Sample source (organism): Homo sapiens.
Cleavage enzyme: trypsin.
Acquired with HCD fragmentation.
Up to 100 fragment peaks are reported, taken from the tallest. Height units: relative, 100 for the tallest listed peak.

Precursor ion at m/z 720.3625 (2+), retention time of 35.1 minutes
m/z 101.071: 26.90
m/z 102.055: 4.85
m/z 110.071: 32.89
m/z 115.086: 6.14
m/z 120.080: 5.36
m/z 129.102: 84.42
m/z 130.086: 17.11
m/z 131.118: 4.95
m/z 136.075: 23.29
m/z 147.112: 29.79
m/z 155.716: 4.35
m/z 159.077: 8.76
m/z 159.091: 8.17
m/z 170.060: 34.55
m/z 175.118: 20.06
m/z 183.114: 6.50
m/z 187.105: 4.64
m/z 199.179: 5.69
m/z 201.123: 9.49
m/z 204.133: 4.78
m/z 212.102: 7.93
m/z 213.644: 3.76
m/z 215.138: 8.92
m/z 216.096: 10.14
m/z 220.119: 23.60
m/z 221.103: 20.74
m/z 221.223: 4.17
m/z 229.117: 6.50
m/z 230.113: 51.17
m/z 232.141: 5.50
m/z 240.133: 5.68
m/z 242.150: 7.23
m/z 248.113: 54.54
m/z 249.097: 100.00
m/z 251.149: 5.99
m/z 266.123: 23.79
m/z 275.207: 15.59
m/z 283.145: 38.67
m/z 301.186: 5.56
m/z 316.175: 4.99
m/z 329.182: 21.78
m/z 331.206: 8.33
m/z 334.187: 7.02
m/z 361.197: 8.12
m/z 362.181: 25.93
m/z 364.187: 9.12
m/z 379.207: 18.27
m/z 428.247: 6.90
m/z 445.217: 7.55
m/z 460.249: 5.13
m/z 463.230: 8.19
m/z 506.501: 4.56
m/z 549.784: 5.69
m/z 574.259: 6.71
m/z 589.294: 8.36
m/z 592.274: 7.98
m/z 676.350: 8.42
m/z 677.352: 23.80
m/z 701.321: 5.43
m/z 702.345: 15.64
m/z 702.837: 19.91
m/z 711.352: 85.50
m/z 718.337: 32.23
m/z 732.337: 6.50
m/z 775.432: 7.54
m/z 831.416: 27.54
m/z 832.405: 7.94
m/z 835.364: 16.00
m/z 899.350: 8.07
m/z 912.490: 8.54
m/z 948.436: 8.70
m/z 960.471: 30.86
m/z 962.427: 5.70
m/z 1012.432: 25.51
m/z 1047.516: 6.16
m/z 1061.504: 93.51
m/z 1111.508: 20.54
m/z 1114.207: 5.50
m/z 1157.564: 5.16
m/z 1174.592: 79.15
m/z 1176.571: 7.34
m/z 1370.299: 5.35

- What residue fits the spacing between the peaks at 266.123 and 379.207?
  For a gap of 113.084, the match is leucine or isoleucine (L/I), with residue mass 113.084.

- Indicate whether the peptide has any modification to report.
  No.

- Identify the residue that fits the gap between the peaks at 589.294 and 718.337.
  The spacing comes out at 129.043. That corresponds to glutamate (E), residue mass 129.043.

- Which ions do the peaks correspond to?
  175.118 → y1 +R
232.141 → y2 +G
331.206 → y3 +V
460.249 → y4 +E
589.294 → y5 +E
718.337 → y6 +E
831.416 → y7 +I
960.471 → y8 +E
1061.504 → y9 +T
1174.592 → y10 +L
266.123 → b2 +QH
379.207 → b3 +L
1157.564 → y10-NH3
248.113 → b2-H2O
249.097 → b2-NH3
361.197 → b3-H2O
362.181 → b3-NH3
463.230 → b4-NH3
592.274 → b5-NH3
101.071 → a1
711.352 → p-H2O++
201.123 → internal EV-CO
215.138 → internal LT
229.117 → internal EV
251.149 → internal HL
102.055 → immonium E
110.071 → immonium H

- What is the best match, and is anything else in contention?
  QHLTEIEEEVGR, probability 0.99

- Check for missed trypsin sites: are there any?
  There are none.